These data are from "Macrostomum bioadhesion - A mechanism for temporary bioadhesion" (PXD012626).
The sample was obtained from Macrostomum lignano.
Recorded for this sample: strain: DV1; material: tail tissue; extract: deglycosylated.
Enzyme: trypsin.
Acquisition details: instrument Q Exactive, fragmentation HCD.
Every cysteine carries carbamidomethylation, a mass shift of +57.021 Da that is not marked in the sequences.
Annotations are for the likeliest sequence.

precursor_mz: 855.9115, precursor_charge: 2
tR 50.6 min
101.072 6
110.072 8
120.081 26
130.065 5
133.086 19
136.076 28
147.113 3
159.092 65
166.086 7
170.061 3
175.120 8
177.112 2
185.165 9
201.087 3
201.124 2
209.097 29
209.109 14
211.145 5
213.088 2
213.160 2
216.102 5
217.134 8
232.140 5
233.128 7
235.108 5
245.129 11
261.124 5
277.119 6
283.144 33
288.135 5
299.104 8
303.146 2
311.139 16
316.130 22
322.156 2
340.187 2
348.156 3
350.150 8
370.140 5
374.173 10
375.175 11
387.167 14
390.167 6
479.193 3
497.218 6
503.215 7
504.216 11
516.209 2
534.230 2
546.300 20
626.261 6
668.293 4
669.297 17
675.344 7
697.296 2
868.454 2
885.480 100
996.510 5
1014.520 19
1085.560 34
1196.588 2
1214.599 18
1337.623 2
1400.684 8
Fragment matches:
175.120 → y1
232.140 → y2
546.300 → y6
675.344 → y7
885.480 → y9
1014.520 → y10
1085.560 → y11
1214.599 → y12
1400.684 → y13
311.139 → b2
497.218 → b3
626.261 → b4
697.296 → b5
868.454 → y9-NH3
996.510 → y10-H2O
1196.588 → y12-H2O
283.144 → a2
201.087 → EA internal
211.145 → PL internal
288.135 → WE-CO internal
316.130 → WE internal
322.156 → YW-CO internal
340.187 → EPL internal
350.150 → YW internal
387.167 → WEA internal
479.193 → YWE internal
516.209 → WEAE internal
120.081 → immonium F
136.076 → immonium Y
159.092 → immonium W
Best candidate: FYWEAEPLESGGLGR (firm)
Monoisotopic mass: 1709.8049 Da | Precursor mass error: +2.1 ppm | Cleavages seen: 9 of 14 | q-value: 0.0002 | Order not fixed by the main ion series: F1-Y2, P7-L8, S10-L13